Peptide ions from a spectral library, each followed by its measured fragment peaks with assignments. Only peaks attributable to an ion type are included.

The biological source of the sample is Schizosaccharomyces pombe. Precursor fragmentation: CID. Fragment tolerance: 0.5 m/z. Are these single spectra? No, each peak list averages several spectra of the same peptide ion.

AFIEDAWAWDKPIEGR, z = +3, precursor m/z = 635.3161
843.60  100% y14++, 787.10  46% y13++, 722.60  18% y12++, 562.80  15% y14+++, 665.10  6% y11++, 571.30  5% y5,
219.10  4% b2, 536.30  4% y9++, 500.90  4% y8++, 611.80  3% y15+++, 778.00  3% y13-H2O++, 191.10  2% a2,
572.30  1% y5 iso1
Est. probability: 99%

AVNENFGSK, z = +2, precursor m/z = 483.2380
795.30  100% y7, 474.00  60% precursor-H2O++, 398.20  34% y7++, 796.40  18% y7 iso1, 681.30  12% y6, 171.10  12% b2,
552.20  10% y5, 291.20  4% y3, 777.30  3% y7-H2O, 675.40  3% b6, 414.30  3% b4
Est. probability: 99%

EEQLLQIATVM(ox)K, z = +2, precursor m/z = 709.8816
494.20  100% y4, 925.30  70% b8, 700.60  58% precursor-H2O++, 678.30  31% y6, 806.50  31% y7, 907.50  29% b8-H2O,
565.30  23% y5, 836.40  20% b7-H2O, 595.30  18% b5-H2O, 919.50  15% y8, 482.20  12% b4-H2O, 854.30  12% b7,
908.50  12% b8-H2O iso1, 1107.60  11% b10-H2O, 807.40  11% y7 iso1, 1272.50  10% b11, 613.40  9% b5, 369.20  9% b3-H2O,
661.40  9% y6-NH3, 679.40  8% y6 iso1, 1026.40  8% b9, 495.40  7% y4 iso1, 645.60  7% y11++, 294.20  7% y2,
393.20  6% y3
Est. probability: 99%

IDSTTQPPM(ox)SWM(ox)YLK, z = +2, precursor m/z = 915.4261
1184.50  100% y9, 1185.50  32% y9 iso1, 646.30  14% b6, 628.40  8% b6-H2O, 1069.50  5% y8-H2O, 843.50  3% y6,
647.40  3% b6 iso1, 1087.50  3% y8, 1295.60  3% y10-NH3, 1312.60  3% y10, 1166.50  3% y9-H2O, 970.40  2% b9-NH3,
570.30  2% y4, 1296.50  2% y10-NH3 iso1, 1683.70  2% b14
Est. probability: 99%